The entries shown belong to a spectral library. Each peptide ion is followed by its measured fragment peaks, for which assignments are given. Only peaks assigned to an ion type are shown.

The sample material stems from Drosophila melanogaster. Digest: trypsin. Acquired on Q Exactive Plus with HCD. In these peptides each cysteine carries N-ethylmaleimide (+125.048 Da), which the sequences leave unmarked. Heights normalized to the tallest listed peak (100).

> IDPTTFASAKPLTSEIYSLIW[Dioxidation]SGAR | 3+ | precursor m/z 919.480
```
> (199.1078 10) (internal PT)
> (201.1233 9) (a_2)
> (215.1391 7) (internal LT)
> (229.1185 10) (b_2)
> (282.1449 14) (internal PTT-H2O)
> (300.1553 5) (internal PTT)
> (303.1777 8) (y_3)
> (390.2096 18) (y_4)
> (510.2560 10) (b_5-H2O)
> (518.2610 8) (internal PTTFA)
> (528.2668 12) (b_5)
> (591.2525 14) (y_5-NH3)
> (608.2789 44) (y_5)
> (675.3351 11) (b_6)
> (721.3632 80) (y_6)
> (746.3721 11) (b_7)
> (771.3955 7) (b_15-H2O 2+)
> (780.4023 12) (b_15 2+)
> (834.4476 37) (y_7)
> (862.9450 6) (y_15 2+)
> (904.4401 6) (b_9)
> (921.4787 96) (y_8)
> (926.9935 7) (y_16 2+)
> (962.5082 5) (y_17 2+)
> (1006.0289 11) (y_18 2+)
> (1032.5352 9) (b_10)
> (1041.5469 17) (y_19 2+)
> (1084.5421 100) (y_9)
> (1115.0822 17) (y_20 2+)
> (1165.6053 16) (y_21 2+)
> (1197.6265 21) (y_10)
> (1216.1306 7) (y_22 2+)
> (1264.6564 18) (y_23 2+)
> (1326.6705 7) (y_11)
> (1413.7014 9) (y_12)
> (1514.7482 8) (y_13)
> (1559.7959 12) (b_15)
> (1672.8815 5) (b_16)
> (1724.8859 32) (y_15)
```
Conf.: 90%

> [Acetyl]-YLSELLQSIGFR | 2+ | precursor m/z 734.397
```
> (102.0555 5) (imm(E))
> (120.0811 22) (imm(F))
> (136.0758 41) (imm(Y))
> (175.1191 16) (y_1)
> (178.0864 71) (a_1)
> (199.1809 4) (internal LL-CO)
> (201.1234 8) (internal LS)
> (217.0820 6) (internal SE)
> (227.1755 3) (internal LL)
> (291.1704 71) (a_2)
> (301.1546 16) (b_2-H2O)
> (312.1559 4) (internal LSE-H2O)
> (319.1653 29) (b_2)
> (322.1878 5) (y_2)
> (330.1658 12) (internal LSE)
> (379.2090 23) (y_3)
> (388.1864 10) (b_3-H2O)
> (406.1977 11) (b_3)
> (492.2928 12) (y_4)
> (517.2295 19) (b_4-H2O)
> (535.2408 18) (b_4)
> (579.3248 32) (y_5)
> (630.3125 4) (b_5-H2O)
> (648.3244 18) (b_5)
> (690.3568 4) (y_6-NH3)
> (707.3842 41) (y_6)
> (761.4069 6) (b_6)
> (820.4683 57) (y_7)
> (933.5539 29) (y_8)
> (1062.5938 22) (y_9)
> (1132.6031 5) (y_10-NH3)
> (1149.6268 100) (y_10)
> (1262.7124 9) (y_11)
```
Conf.: 85%